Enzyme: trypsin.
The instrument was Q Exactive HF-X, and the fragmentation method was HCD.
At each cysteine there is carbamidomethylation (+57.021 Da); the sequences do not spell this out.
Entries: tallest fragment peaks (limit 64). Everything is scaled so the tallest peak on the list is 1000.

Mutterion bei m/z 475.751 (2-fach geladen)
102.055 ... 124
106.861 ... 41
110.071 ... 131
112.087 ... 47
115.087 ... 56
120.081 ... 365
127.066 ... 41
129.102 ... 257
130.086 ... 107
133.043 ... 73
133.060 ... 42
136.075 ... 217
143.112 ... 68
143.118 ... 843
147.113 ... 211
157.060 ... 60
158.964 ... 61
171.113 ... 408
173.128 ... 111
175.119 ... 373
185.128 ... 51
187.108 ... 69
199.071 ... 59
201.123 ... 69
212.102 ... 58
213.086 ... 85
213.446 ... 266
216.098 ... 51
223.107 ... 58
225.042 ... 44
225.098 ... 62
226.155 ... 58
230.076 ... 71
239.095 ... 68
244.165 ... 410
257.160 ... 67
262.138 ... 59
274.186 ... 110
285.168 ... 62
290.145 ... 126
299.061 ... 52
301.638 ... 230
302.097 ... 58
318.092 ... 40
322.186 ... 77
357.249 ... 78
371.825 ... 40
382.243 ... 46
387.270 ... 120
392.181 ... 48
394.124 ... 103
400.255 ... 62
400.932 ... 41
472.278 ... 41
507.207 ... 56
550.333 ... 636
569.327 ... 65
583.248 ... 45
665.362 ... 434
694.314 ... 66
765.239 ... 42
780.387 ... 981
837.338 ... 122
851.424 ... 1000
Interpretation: VADDYLVR
Confidence in the match: very strong
Chemical formula: C42H67N11O14
Share of listed intensity explained: 55%
Cleavages seen: 7 of 7
Observed mass: 949.487 Da
Termini: one end was not made by the enzyme
Peak labels:
* 112.087 = Imm-R-NH3
* 136.075 = Imm-Y
* 143.118 = a2
* 171.113 = b2
* 175.119 = y1
* 257.160 = y2-NH3
* 274.186 = y2
* 302.097 = internal ADD
* 387.270 = y3
* 392.181 = internal DYL
* 394.124 = internal DDY
* 507.207 = internal DDYL
* 550.333 = y4
* 665.362 = y5
* 780.387 = y6
* 851.424 = y7